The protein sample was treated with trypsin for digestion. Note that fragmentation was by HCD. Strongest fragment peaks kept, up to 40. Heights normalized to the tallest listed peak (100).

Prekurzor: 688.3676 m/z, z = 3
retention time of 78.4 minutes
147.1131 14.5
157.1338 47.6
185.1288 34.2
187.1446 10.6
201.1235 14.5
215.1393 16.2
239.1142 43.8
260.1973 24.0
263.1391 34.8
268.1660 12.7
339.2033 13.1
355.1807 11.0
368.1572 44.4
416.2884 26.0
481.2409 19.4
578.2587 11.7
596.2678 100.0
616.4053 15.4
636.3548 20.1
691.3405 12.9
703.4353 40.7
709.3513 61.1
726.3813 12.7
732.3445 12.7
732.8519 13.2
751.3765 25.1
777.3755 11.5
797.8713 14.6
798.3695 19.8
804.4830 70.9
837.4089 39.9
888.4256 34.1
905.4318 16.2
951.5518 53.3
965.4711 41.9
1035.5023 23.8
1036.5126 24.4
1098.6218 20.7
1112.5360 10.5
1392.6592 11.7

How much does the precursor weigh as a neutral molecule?
With 1.00728 as the proton mass, (m/z − 1.00728) × 3 = 2062.081 Da.

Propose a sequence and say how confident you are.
{"THEIDLQQFFTSTVGVLK": "99%"}

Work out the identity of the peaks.
147.1131: y1; 201.1235: internal TV; 239.1142: b2; 260.1973: y2; 355.1807: b6^2; 368.1572: b3; 416.2884: y4; 481.2409: b4; 578.2587: b5-H2O; 596.2678: b5; 616.4053: y6; 691.3405: b6-H2O; 703.4353: y7; 709.3513: b6; 804.4830: y8; 837.4089: b7; 951.5518: y9; 965.4711: b8; 1098.6218: y10; 1112.5360: b9

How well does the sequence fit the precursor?
That is an error of +3.6 ppm, since the calculated m/z is 688.3651.

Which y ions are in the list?
y1, y2, y4, y6, y7, y8, y9 and y10.

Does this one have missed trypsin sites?
No missed sites.